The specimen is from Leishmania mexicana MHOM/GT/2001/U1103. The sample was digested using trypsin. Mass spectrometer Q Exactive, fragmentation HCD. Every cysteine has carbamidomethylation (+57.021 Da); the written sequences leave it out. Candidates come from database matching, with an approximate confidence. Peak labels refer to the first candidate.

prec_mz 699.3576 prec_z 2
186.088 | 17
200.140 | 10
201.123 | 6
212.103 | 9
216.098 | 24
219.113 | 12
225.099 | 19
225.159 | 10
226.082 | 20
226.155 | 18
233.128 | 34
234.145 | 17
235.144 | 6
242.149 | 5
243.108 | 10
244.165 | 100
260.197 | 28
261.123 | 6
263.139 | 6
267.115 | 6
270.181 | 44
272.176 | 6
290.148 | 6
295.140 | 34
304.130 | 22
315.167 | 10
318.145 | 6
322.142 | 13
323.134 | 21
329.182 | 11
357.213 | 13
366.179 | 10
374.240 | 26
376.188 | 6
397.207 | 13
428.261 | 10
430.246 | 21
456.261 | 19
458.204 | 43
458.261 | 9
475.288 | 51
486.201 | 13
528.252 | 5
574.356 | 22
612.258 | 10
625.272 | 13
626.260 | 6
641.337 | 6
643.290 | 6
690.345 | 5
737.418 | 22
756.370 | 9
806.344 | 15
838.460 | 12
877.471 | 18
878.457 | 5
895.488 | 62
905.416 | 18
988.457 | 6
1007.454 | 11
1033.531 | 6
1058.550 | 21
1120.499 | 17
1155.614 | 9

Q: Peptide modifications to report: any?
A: Modifications to report: none.

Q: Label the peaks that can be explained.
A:
mz,ion
186.088,b2
201.123,int VT
212.103,int GGP
216.098,int TN
225.099,b3-18
226.082,b3-17
233.128,int PY-28
235.144,int YV-28
243.108,b3
260.197,y2
261.123,int PY
263.139,int YV
304.130,int YGT-18
315.167,int VTN
318.145,int GPY
322.142,int YGT
323.134,b4-17
329.182,int TNL
357.213,y3-17
374.240,y3
458.261,y4-17
475.288,y4
486.201,b5-17
574.356,y5
643.290,b7-18
690.345,parent-18(2+)
737.418,y6
806.344,b8-18
838.460,y7
877.471,y8-18
878.457,y8-17
895.488,y8
905.416,b9-18
1007.454,b10-17
1058.550,y9
1120.499,b11-18
1155.614,y10

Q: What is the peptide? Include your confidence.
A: QGGPYGTYVTNLK (prob. 0.99)
Another precursor seems to contribute: IDHKFDLMYSK, 2+, precursor 698.85. Ions: y2 234.145, b3 366.179, y3 397.207, y4 528.252, b5 641.337, b6 756.370